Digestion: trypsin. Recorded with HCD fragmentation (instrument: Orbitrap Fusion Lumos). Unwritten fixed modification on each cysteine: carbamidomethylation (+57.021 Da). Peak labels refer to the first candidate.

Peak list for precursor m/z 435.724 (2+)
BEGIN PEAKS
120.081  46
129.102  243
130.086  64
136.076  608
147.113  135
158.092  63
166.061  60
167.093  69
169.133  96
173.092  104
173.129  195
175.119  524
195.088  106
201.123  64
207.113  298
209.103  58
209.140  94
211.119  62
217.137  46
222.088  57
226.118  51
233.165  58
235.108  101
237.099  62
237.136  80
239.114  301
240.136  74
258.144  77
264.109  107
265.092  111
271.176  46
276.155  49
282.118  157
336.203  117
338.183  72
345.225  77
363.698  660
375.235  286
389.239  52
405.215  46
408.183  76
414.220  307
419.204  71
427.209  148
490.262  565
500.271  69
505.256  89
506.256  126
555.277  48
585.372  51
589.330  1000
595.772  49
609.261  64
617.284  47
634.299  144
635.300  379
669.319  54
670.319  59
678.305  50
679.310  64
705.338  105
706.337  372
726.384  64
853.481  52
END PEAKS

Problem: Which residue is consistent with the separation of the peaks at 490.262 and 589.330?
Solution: That is a gap of 99.068, so it matches valine (V) (residue mass 99.068).

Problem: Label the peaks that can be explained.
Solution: y1-NH3 (158.09), y1 (175.12), b2-H2O (264.11), y2-NH3 (271.18), b2 (282.12), y6^2+ (363.70), y3 (375.24), precursor-NH3^2+ (427.21), y4 (490.26), y5 (589.33), y6 (726.38)

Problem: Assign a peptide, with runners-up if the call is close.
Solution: [Carbamyl]-THVDSLR
ID confidence: 0.90